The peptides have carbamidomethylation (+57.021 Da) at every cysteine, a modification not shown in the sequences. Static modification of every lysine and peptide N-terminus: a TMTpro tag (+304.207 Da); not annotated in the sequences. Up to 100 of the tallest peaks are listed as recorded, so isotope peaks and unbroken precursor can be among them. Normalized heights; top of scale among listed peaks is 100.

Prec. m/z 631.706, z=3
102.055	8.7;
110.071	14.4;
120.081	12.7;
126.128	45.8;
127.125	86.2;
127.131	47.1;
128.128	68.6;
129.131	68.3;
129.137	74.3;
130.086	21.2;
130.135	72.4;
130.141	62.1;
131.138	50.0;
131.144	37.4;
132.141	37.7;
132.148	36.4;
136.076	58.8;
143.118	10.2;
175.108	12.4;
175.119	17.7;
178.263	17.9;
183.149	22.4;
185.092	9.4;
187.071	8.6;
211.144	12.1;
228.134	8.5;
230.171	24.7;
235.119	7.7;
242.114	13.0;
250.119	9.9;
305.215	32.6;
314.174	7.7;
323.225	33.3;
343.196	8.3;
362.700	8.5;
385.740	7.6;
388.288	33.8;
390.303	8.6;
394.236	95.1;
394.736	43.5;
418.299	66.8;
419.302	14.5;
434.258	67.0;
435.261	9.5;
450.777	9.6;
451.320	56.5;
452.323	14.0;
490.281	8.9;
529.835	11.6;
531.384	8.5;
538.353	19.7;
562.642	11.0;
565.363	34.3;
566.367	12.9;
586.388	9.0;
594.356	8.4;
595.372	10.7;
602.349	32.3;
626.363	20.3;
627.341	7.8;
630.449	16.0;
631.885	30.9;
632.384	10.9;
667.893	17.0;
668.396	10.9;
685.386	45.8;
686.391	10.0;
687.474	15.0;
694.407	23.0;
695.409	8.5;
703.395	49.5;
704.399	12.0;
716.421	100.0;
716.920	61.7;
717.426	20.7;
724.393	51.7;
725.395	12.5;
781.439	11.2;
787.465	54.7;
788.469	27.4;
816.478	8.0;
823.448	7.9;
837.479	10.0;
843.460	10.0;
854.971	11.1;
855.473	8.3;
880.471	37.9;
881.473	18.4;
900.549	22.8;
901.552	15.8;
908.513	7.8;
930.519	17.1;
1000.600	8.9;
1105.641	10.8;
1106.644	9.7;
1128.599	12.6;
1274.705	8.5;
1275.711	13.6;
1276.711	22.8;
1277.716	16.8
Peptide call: LP[+15.9949]ANALLGEENK
How sure: weak
Ion assignments: b4 at 716.421; tag reporter at 127.125; tag reporter at 129.137; tag reporter at 130.135; tag reporter at 128.128; tag reporter at 129.131; b1 at 418.299; tag reporter at 130.141; y1 at 451.320; b5 at 787.465; tag reporter at 131.138; tag reporter at 127.131; tag reporter at 126.128; y5 at 880.471; tag reporter at 132.141; tag reporter at 131.144; tag reporter at 132.148; y2 at 565.363; whole tag at 305.215; b5 M+1 at 788.469; y3 at 694.407; b6 at 900.549; b4 M+1 at 717.426; y5 M+1 at 881.473; b6 M+1 at 901.552; b1 M+1 at 419.302; y1 M+1 at 452.323; y2 M+1 at 566.367; immonium E at 102.055; a1 at 390.303; y3 M+1 at 695.409; y4 at 823.448

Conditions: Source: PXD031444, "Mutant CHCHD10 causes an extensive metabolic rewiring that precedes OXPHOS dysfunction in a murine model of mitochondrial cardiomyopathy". Material from Mus musculus was analysed. Sample details: material: heart. Enzyme used for proteolysis: trypsin. How were the spectra acquired? On Orbitrap Fusion Lumos, using HCD.